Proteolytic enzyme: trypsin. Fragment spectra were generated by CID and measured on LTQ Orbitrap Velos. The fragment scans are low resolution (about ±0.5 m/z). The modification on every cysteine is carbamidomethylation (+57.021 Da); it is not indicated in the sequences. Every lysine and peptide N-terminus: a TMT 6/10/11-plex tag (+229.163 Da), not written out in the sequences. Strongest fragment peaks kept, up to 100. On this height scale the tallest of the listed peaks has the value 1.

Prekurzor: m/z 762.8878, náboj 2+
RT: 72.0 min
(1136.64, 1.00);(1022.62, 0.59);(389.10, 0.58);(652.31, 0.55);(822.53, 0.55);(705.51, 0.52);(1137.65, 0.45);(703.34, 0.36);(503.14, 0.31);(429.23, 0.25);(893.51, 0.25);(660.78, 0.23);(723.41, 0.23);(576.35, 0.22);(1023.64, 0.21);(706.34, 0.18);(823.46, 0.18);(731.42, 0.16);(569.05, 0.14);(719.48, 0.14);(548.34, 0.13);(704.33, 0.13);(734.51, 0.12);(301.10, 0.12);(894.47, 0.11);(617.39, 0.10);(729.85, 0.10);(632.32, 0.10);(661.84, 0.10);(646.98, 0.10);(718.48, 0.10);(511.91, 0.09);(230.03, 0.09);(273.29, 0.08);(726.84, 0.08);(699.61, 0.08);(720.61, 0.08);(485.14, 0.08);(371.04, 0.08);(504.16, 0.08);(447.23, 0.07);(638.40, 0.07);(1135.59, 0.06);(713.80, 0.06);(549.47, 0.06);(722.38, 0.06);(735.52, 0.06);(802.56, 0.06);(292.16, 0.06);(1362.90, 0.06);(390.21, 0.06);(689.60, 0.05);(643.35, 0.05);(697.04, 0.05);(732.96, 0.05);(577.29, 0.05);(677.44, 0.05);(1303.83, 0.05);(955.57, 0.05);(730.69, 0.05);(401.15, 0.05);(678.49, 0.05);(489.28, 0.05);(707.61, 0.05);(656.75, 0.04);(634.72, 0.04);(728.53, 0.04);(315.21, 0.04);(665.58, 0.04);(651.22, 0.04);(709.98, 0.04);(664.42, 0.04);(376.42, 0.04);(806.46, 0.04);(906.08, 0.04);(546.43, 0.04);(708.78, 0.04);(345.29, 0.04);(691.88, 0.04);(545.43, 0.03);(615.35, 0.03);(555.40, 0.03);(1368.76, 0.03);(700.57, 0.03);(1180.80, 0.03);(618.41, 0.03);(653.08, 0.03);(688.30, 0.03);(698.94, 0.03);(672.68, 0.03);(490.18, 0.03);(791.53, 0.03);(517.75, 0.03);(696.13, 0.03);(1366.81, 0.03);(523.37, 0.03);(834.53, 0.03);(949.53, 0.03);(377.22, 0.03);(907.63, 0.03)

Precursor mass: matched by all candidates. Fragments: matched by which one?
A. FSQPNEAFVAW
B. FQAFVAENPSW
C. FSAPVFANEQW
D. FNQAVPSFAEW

B
Ion types: b and y; matched: 3 for A, 14 for B, 7 for C and 2 for D.

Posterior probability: 99%
Identified fragments:
  292.16 y2
  389.10 y3
  390.21 y3 isotope
  485.14 y4-H2O
  503.14 y4
  504.16 y4 isotope
  548.34 a3
  576.35 b3
  577.29 b3 isotope
  615.35 y5-NH3
  632.32 y5
  703.34 y6
  704.33 y6 isotope
  705.51 b4-H2O
  723.41 b4
  822.53 b5
  823.46 b5 isotope
  893.51 b6
  894.47 b6 isotope
  949.53 y8
  1022.62 b7
  1023.64 b7 isotope
  1136.64 b8
  1137.65 b8 isotope